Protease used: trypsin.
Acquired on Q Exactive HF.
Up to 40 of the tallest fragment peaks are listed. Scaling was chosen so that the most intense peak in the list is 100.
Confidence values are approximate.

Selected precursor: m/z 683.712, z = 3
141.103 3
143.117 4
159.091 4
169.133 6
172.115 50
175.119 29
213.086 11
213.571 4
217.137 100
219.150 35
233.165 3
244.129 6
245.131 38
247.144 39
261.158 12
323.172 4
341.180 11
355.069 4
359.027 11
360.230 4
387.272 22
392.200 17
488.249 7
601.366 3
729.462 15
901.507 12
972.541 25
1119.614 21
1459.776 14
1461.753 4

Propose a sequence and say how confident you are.
1. MIFVVPDKFAGDKVDVLR - high, 99%

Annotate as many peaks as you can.
y1 (175.119) | int(PD) (213.086) | a2 (217.137) | int(FV-CO) (219.150) | int(IF-CO) (233.165) | int(DK) (244.129) | b2 (245.131) | int(FV) (247.144) | int(IF) (261.158) | int(PDK) (341.180) | int(IFV) (360.230) | y3 (387.272) | b3 (392.200) | int(PDKF) (488.249) | y5 (601.366) | y6 (729.462) | y8 (901.507) | y9 (972.541) | y10 (1119.614) | y13 (1459.776)